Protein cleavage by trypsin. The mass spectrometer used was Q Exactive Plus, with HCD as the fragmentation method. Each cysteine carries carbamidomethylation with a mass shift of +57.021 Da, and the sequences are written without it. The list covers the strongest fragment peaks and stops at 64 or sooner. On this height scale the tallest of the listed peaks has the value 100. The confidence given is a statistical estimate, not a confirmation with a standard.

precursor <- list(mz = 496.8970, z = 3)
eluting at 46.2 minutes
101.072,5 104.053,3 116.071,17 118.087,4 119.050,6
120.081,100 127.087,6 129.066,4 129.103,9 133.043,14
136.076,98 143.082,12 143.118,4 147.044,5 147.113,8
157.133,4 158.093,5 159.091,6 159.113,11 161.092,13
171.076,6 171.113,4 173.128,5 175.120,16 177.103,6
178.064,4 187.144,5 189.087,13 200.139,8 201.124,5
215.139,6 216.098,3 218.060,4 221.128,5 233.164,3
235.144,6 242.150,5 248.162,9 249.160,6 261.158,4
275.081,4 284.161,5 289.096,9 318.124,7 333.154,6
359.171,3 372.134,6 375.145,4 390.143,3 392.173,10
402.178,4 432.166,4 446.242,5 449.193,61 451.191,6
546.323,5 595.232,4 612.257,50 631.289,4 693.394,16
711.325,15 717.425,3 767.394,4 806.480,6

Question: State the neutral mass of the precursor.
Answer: The expression (m/z − 1.00728) × 3 evaluates to 1487.669 Da.

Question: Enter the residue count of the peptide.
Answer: 13 amino acid residues.

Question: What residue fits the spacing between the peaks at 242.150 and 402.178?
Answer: The step is 160.028; cysteine (C) with carbamidomethylation has residue mass 160.031 and matches it.

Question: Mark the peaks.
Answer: {"y(1)": 175.120, "y(3)": 392.173, "y(4)": 449.193, "y(5)": 612.257, "y(6)": 711.325, "b(2)": 129.066, "b(3)": 242.150, "b(4)": 402.178, "b(6)": 631.289, "y(1)-NH3": 158.093, "y(2)-NH3": 318.124, "y(3)-NH3": 375.145, "y(4)-NH3": 432.166, "y(5)-NH3": 595.232, "a(2)": 101.072, "GL-CO internal": 143.118, "GL internal": 171.113, "GC internal": 218.060, "GGC internal": 275.081, "CQ internal": 289.096, "CQT-H2O internal": 372.134, "CQT internal": 390.143, "imm(F)": 120.081, "imm(C(cam))": 133.043, "imm(Y)": 136.076}

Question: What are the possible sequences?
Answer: {"AGLCQTFVYGGCR": "99%"}

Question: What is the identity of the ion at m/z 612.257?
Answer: That's y(5) at m/z 612.257, in other words the last 5 residues (YGGCR), charge 1+.

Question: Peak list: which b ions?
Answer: b2, b3, b4 and b6.